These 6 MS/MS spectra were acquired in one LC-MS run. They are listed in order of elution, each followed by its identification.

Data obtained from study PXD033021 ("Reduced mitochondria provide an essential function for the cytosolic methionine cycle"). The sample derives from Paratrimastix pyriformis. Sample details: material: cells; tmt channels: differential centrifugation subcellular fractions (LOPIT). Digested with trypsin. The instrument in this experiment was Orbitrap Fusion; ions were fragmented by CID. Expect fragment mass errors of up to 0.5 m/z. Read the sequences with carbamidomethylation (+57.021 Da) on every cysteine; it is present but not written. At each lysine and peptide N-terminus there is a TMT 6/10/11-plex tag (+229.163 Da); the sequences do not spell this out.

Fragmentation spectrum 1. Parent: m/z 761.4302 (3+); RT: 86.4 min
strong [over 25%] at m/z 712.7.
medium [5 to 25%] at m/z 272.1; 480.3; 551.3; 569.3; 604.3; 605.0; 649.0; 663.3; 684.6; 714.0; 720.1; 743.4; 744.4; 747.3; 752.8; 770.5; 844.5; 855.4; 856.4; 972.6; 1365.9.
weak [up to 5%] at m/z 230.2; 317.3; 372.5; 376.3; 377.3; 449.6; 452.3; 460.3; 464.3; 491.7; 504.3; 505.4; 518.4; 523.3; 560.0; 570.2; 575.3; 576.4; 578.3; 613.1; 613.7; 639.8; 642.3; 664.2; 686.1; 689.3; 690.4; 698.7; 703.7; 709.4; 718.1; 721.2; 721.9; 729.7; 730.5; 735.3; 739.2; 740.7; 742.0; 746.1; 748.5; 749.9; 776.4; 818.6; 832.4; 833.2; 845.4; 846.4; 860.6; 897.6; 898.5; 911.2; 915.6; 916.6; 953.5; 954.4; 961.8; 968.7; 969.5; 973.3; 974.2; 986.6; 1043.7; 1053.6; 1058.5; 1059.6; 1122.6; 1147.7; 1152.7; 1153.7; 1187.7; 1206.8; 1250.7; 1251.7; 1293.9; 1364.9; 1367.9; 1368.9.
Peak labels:
* 376.3 = y1 +K
* 575.3 = y3 +AQ
* 743.4 = y5 +PA
* 844.5 = y6 +T
* 915.6 = y7 +A
* 649.0 = b12^2
* 1367.9 = b13 +A
* 684.6 = b13^2
* 720.1 = b14^2 +A
* 770.5 = b15^2 +T
* 897.6 = y7-H2O
* 604.3 = b11-H2O^2
* 569.3 = b10-H2O^2 or b10-NH3^2
* 744.4 = y5 13C
* 845.4 = y6 13C
* 898.5 = y7-H2O 13C
* 1368.9 = b13 13C
Plausible peptides:
  VDTPAPATATAAAATPAAQK (0.90)
Modifications: only the fixed ones; Formula: C94[13C]8H170N24[15N]2O32; Cleavages seen: 6 of 19; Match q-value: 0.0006; From protein: peptidylprolyl isomerase (PAPYR_10369, A0ABQ8UDE8)

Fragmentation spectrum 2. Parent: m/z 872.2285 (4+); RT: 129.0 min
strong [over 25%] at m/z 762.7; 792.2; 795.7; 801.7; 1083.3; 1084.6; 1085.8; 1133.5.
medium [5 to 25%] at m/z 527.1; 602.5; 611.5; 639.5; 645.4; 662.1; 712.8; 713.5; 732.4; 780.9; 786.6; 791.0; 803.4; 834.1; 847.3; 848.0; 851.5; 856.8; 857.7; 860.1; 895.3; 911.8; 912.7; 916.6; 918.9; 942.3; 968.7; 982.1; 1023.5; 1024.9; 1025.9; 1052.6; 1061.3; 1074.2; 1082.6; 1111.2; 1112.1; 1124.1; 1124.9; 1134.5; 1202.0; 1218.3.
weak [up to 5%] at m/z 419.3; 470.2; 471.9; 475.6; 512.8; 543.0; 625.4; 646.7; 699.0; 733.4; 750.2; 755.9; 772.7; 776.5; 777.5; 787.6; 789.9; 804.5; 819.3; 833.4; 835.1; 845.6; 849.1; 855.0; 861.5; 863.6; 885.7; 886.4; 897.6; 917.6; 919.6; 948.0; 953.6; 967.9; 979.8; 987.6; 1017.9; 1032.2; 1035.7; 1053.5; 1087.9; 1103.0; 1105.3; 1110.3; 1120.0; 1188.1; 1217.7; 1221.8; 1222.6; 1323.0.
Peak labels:
* 419.3 = y3 +LMR
* 645.4 = y5 +PE
* 732.4 = y6 +S
* 803.4 = y7 +A
* 916.6 = y8 +L
* 987.6 = y9 +A
* 1084.6 = y10 +P
* 1052.6 = b8
* 527.1 = b8^2
* 639.5 = b10^2 +PQ
* 712.8 = b11^2 +F
* 762.7 = b12^2 +V
* 791.0 = b13^2 +G
* 848.0 = b14^2 +I
* 911.8 = b15^2 +Q
* 1082.6 = b18^2 +LND
* 1133.5 = b19^2 +T
* 801.7 = b20^3 +H
* 857.7 = b22^3 +PA
* 733.4 = y6 13C
* 804.5 = y7 13C
* 917.6 = y8 13C
* 1053.5 = b8 13C
Plausible peptides:
  AGRPLSQLPQFVGIQLNDTHPALASPELMR (0.99)
Modifications: only the fixed ones; Formula: C152[13C]4H254N43[15N]O44S; Cleavages seen: 16 of 29; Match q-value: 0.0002; From protein: Alpha-1,4 glucan phosphorylase (PAPYR_3115, A0ABQ8UUU0)

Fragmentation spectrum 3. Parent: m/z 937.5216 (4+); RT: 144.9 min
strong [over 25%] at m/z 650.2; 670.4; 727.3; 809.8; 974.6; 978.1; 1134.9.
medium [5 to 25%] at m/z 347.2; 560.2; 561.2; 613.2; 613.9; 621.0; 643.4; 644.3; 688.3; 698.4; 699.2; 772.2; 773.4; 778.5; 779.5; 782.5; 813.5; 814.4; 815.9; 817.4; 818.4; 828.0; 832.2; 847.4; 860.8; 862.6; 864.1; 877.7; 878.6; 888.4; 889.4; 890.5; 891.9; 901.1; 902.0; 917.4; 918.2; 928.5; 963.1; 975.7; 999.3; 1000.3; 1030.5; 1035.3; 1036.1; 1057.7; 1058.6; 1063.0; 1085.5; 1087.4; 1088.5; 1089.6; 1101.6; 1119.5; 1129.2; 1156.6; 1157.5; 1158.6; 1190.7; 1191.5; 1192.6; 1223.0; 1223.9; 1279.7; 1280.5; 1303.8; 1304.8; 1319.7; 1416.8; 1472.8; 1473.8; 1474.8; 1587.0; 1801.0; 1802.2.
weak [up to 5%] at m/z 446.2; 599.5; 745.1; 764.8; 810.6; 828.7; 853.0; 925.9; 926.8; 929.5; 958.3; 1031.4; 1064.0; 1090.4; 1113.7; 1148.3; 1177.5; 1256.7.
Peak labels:
* 347.2 = y3 +GDR
* 446.2 = y4 +V
* 560.2 = y5 +N
* 688.3 = y6 +Q
* 817.4 = y7 +E
* 1030.5 = y9 +NV
* 1190.7 = y10 +C
* 1303.8 = y11 +I
* 1416.8 = y12 +I
* 1801.0 = y16
* 901.1 = y16^2
* 1148.3 = y21^2
* 621.0 = b8^2
* 670.4 = b9^2 +V
* 727.3 = b10^2 +L
* 832.2 = b12^2 +PI
* 860.8 = b13^2 +G
* 974.6 = b15^2 +NL
* 1087.4 = b17^2 +PE
* 1279.7 = b21^2
* 818.4 = y7 13C
* 1031.4 = y9 13C
* 1191.5 = y10 13C
Plausible peptides:
  KAQLAVGNVLPIGNLPEGTIICNVEQNVGDR (0.99)
Modifications: only the fixed ones; Formula: C157[13C]8H278N44[15N]2O50S; Cleavages seen: 16 of 30; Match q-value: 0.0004; From protein: 60S ribosomal protein L8-3 (PAPYR_2809, A0ABQ8UP62)

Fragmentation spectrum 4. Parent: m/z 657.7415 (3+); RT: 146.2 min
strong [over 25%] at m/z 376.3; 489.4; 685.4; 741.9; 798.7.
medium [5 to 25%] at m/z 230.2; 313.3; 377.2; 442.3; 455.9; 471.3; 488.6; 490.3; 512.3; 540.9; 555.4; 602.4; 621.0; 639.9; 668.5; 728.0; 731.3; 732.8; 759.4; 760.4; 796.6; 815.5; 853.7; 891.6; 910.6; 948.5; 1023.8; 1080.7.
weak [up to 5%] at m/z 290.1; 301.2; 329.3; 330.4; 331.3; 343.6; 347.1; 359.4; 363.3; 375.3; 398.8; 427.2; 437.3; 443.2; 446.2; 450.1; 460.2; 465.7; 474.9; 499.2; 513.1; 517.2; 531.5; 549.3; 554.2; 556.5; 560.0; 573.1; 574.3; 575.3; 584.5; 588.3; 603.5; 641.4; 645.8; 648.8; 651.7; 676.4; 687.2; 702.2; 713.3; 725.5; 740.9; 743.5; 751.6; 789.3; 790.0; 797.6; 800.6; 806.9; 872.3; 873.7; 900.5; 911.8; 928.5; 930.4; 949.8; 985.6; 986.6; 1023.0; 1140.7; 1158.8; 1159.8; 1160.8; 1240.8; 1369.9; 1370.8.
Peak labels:
* 376.3 = y1 +K
* 489.4 = y2 +L
* 602.4 = y3 +I
* 891.6 = y5 +CE
* 948.5 = y6 +G
* 531.5 = y7^2 +L
* 560.0 = y8^2 +G
* 588.3 = y9^2 +G
* 555.4 = b3 +ILV
* 668.5 = b4 +I
* 725.5 = b5 +G
* 796.6 = b6 +A
* 853.7 = b7 +G
* 910.6 = b8 +G
* 455.9 = b8^2
* 1023.8 = b9 +L
* 512.3 = b9^2
* 1080.7 = b10 +G
* 540.9 = b10^2
* 621.0 = b11^2 +C
* 1369.9 = b12 +E
* 685.4 = b12^2
* 741.9 = b13^2 +I
* 798.7 = b14^2 +L
* 471.3 = y2-H2O
* 584.5 = y3-H2O
* 377.2 = y1 13C
* 490.3 = y2 13C
* 556.5 = b3 13C
* 603.5 = y3 13C
* 797.6 = b6 13C
* 1370.8 = b12 13C
Plausible peptides:
  ILVIGAGGLGCEILK (0.99)
Modifications: only the fixed ones; Formula: C84[13C]8H161N19[15N]2O23S; Cleavages seen: 12 of 14; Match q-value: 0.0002; From protein: NEDD8-activating enzyme E1 catalytic subunit (PAPYR_10570, A0ABQ8U9H5)

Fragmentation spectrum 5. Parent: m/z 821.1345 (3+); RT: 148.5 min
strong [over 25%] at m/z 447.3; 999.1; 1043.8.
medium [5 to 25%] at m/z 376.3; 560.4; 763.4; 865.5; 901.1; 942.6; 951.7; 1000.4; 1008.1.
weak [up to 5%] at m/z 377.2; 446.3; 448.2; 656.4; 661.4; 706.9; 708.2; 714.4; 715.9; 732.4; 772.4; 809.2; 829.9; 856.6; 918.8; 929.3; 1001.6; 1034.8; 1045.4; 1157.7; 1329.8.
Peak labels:
* 376.3 = y1 +K
* 447.3 = y2 +A
* 560.4 = y3 +I
* 661.4 = y4 +T
* 732.4 = y5 +A
* 1329.8 = b11
* 715.9 = b12^2 +T
* 865.5 = b15^2 +LDA
* 901.1 = b16^2 +A
* 951.7 = b17^2 +T
* 1008.1 = b18^2 +I
* 714.4 = y5-H2O
* 656.4 = b11-H2O^2
* 706.9 = b12-H2O^2
* 763.4 = b13-H2O^2
* 942.6 = b17-H2O^2
* 999.1 = b18-H2O^2
* 1043.8 = b19^2 or y19-H2O^2
* 377.2 = y1 13C
* 448.2 = y2 13C
Plausible peptides:
  QEGTATNLLTATLDAATIAK (0.90)
Modifications: only the fixed ones; Formula: C101[13C]8H187N25[15N]2O36; Cleavages seen: 7 of 19; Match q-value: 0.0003; From protein: Splicing factor U2AF 50 kDa subunit (PAPYR_10408, A0ABQ8UD87)

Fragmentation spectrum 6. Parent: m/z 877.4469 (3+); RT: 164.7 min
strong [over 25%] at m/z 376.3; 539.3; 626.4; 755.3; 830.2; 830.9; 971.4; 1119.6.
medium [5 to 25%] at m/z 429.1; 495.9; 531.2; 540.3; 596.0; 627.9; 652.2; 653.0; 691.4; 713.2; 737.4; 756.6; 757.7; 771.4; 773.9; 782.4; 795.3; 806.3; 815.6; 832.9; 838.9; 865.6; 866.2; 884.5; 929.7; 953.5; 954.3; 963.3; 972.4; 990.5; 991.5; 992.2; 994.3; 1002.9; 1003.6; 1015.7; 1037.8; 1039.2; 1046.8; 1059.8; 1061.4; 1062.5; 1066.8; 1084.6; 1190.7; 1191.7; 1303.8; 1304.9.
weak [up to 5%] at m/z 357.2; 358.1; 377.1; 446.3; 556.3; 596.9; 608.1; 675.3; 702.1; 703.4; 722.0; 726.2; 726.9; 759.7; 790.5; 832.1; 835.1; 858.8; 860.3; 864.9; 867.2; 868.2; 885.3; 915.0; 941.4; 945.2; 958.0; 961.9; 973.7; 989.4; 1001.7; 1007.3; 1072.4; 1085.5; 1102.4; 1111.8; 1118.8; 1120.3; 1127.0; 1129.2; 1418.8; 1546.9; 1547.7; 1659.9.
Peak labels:
* 376.3 = y1 +K
* 539.3 = y2 +Y
* 626.4 = y3 +S
* 755.3 = y4 +E
* 884.5 = y5 +E
* 971.4 = y6 +S
* 1084.6 = y7 +L
* 429.1 = b2 +QA
* 691.4 = b4 +FD
* 806.3 = b5 +D
* 990.5 = b7 +AI
* 495.9 = b7^2
* 1061.4 = b8 +A
* 1190.7 = b9 +E
* 596.0 = b9^2
* 1303.8 = b10 +L
* 652.2 = b10^2
* 1418.8 = b11 +D
* 1546.9 = b12 +Q
* 773.9 = b12^2
* 1659.9 = b13 +L
* 1046.8 = b17^2
* 737.4 = y4-H2O
* 953.5 = y6-H2O
* 954.3 = y6-NH3
* 860.3 = b6-NH3
* 540.3 = y2 13C
* 885.3 = y5 13C
* 972.4 = y6 13C
* 1062.5 = b8 13C
* 1085.5 = y7 13C
* 1191.7 = b9 13C
* 1304.9 = b10 13C
Plausible peptides:
  QAFDDAIAELDQLSEESYK (0.99)
Modifications: only the fixed ones; Formula: C110[13C]8H182N24[15N]2O41; Cleavages seen: 15 of 18; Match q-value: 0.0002; From protein: 14-3-3 protein epsilon (PAPYR_2795, A0ABQ8UP39)